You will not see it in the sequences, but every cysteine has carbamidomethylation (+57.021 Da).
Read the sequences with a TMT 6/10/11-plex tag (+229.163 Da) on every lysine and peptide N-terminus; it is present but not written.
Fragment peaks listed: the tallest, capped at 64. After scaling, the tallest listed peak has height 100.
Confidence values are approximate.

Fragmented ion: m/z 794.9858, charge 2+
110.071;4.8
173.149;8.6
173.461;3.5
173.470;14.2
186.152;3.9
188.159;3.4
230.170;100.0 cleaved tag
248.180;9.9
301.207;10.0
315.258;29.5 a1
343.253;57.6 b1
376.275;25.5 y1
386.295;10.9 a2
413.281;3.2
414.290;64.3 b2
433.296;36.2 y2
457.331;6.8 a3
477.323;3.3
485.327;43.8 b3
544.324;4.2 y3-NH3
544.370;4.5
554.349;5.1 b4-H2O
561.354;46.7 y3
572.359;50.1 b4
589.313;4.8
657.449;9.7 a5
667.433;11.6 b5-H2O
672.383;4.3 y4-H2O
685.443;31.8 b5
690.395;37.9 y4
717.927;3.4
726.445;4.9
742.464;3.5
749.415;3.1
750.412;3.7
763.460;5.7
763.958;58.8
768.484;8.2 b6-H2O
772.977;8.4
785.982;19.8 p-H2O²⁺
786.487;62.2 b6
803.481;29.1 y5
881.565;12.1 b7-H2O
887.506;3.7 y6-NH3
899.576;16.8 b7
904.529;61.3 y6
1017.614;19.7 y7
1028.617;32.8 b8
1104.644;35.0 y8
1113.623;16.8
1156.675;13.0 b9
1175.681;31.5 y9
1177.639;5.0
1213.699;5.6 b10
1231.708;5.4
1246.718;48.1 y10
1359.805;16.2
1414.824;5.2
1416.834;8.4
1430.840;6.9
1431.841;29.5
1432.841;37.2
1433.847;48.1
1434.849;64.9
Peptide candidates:
1. LAASITLEQGK [0.99]
Theoretical neutral mass: 1587.9602 Da; Backbone bonds with an ion: 10 of 10; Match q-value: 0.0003; From protein: methylmalonate-semialdehyde dehydrogenase (CoA acylating) (CTHT_0053600, G0SBH5); Position in protein: 173-183; Species: Chaetomium thermophilum; Stretches of unproven order: none

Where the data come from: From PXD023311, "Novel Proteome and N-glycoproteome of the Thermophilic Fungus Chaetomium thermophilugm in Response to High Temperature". Sample organism: Thermochaetoides thermophila. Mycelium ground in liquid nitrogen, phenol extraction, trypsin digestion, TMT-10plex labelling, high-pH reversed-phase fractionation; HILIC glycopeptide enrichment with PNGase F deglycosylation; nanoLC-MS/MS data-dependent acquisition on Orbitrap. The sample: strain: CGMCC 3.17990; material: mycelium; medium: CCM medium; time: 3 days growth; temperature: 30, 50 and 55 °C mixed in one TMT set; fraction: 12. The protein sample was treated with trypsin for digestion. MS2 spectra: HCD, acquired on Q Exactive Plus.